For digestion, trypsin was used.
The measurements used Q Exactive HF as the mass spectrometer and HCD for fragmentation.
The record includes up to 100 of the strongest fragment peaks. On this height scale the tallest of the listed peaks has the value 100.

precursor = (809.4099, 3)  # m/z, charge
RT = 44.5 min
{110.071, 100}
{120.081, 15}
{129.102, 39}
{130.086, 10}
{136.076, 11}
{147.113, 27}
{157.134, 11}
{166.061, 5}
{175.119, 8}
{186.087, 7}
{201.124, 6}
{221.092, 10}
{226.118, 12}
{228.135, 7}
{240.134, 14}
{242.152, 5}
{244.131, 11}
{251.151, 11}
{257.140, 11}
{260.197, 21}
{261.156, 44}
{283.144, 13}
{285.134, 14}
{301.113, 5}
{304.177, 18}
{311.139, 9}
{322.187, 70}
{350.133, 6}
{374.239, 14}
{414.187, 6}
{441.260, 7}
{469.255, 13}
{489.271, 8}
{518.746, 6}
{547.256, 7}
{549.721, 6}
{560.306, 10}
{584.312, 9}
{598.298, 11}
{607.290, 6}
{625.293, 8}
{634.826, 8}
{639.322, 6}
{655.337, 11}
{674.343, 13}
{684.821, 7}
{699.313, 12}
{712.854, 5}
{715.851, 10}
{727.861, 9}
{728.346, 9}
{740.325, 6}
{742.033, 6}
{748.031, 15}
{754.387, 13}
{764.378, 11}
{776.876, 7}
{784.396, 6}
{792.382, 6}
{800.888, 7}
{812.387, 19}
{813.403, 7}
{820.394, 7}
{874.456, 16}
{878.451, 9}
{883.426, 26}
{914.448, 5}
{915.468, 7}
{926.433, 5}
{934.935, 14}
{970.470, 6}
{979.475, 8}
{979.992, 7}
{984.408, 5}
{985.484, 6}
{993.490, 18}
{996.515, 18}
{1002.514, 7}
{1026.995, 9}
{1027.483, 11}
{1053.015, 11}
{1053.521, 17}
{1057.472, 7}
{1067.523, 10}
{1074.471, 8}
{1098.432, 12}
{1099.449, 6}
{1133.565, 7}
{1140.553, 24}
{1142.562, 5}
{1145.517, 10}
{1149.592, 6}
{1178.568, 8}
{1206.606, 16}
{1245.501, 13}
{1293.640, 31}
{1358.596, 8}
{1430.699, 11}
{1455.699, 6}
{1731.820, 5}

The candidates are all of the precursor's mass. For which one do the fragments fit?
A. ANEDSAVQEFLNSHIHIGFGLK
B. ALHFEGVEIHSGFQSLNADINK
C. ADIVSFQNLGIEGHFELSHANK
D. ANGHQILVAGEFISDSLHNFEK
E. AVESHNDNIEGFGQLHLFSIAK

Select B (ALHFEGVEIHSGFQSLNADINK). The b and y ion matches total 5 for A, 28 for B, 5 for C, 7 for D and 2 for E.

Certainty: 0.99
Peak assignments:
| m/z | ion |
|---|---|
| 110.071 | imm H |
| 120.081 | imm F |
| 129.102 | y1-H2O |
| 130.086 | y1-NH3 |
| 147.113 | y1 |
| 157.134 | a2 |
| 186.087 | int NA |
| 201.124 | int SL |
| 228.135 | int LN |
| 244.131 | y2-NH3 |
| 251.151 | int LH |
| 257.140 | int HF-CO |
| 261.156 | y2 |
| 285.134 | int HF |
| 301.113 | int NAD |
| 304.177 | b3-H2O |
| 322.187 | b3 |
| 374.239 | y3 |
| 441.260 | a4 |
| 469.255 | b4 |
| 489.271 | y4 |
| 560.306 | y5 |
| 598.298 | b5 |
| 639.322 | b12++ |
| 674.343 | y6 |
| 712.854 | b13++ |
| 715.851 | y13++ |
| 748.031 | y20+++ |
| 754.387 | b7 |
| 776.876 | b14++ |
| 820.394 | b15++ |
| 874.456 | y8 |
| 883.426 | b8 |
| 970.470 | y18-H2O++ |
| 979.475 | y18++ |
| 985.484 | y9-NH3 |
| 996.515 | b9 |
| 1002.514 | y9 |
| 1026.995 | b19++ |
| 1053.015 | y19++ |
| 1053.521 | y19++ isotope |
| 1133.565 | b10 |
| 1140.553 | b21++ |
| 1149.592 | y10 |
| 1206.606 | y11 |
| 1293.640 | y12 |
| 1430.699 | y13 |